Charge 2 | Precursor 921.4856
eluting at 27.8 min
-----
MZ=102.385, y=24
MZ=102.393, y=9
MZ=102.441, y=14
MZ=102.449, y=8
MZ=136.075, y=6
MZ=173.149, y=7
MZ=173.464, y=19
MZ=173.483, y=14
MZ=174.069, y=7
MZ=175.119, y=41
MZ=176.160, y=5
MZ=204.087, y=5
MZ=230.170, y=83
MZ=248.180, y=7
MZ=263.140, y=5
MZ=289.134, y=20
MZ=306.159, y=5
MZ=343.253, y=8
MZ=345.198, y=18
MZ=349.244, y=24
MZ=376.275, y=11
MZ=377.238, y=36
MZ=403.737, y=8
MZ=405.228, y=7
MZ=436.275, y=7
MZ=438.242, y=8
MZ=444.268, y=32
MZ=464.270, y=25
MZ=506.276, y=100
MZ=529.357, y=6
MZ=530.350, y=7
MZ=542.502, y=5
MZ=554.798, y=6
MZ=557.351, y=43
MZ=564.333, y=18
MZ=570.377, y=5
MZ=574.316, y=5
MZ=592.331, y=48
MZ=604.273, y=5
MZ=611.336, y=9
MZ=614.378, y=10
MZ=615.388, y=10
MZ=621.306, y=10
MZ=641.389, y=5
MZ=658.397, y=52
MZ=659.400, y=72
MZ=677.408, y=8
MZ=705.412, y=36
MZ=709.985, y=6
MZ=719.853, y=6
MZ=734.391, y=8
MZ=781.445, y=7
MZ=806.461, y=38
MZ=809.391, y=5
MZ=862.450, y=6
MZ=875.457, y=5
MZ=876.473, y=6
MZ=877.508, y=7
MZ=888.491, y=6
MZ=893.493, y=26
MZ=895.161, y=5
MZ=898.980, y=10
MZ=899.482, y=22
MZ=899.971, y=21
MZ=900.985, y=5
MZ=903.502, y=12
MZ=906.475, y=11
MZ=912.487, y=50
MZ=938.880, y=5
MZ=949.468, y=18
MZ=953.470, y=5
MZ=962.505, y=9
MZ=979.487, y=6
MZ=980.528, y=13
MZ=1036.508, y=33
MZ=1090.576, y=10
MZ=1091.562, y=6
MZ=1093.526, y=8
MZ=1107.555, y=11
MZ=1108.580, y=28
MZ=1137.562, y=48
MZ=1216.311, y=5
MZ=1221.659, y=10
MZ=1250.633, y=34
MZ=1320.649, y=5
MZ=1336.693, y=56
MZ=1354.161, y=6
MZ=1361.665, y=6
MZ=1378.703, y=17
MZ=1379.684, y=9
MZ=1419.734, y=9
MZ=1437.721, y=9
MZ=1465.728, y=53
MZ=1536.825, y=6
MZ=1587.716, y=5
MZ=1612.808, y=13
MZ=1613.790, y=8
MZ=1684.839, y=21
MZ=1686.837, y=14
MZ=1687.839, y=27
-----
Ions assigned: {"175.119": "y1", "306.159": "y2", "405.228": "y3", "506.276": "y4", "621.306": "y5", "734.391": "y6", "862.450": "y7", "949.468": "y8", "1036.508": "y9", "1137.562": "y10", "1250.633": "y11", "1378.703": "y12", "1465.728": "y13", "377.238": "b1", "464.270": "b2", "592.331": "b3", "705.412": "b4", "806.461": "b5", "893.493": "b6", "980.528": "b7", "1108.580": "b8", "1221.659": "b9", "1336.693": "b10", "1437.721": "b11", "1536.825": "b12", "289.134": "y2-NH3", "604.273": "y5-NH3", "1361.665": "y12-NH3", "574.316": "b3-H2O", "876.473": "b6-NH3", "962.505": "b7-H2O", "1090.576": "b8-H2O", "1091.562": "b8-NH3", "1419.734": "b11-H2O", "349.244": "a1", "436.275": "a2", "564.333": "a3", "912.487": "precursor-H2O²⁺", "230.170": "cleaved tag"}
What it could be:
1) (tmt)-FSQLTSSQLDTVMR 99%
Modifications: a TMT 6/10/11-plex tag on the N-terminus
Elemental formula: C76[13C]4H133N20[15N]O26S
Calculated monoisotopic mass: 1840.9556 Da
Precursor mass error: +0.6 ppm
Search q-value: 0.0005
Neutral mass: 1840.957 Da
Order not shown by the fragments: none

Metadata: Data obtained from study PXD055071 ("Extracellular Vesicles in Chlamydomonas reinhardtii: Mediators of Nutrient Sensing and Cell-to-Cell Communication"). The material is from Chlamydomonas reinhardtii. The sample: material: extracellular vesicles from culture medium. The proteins were cleaved with trypsin. Acquisition: HCD on Orbitrap Fusion.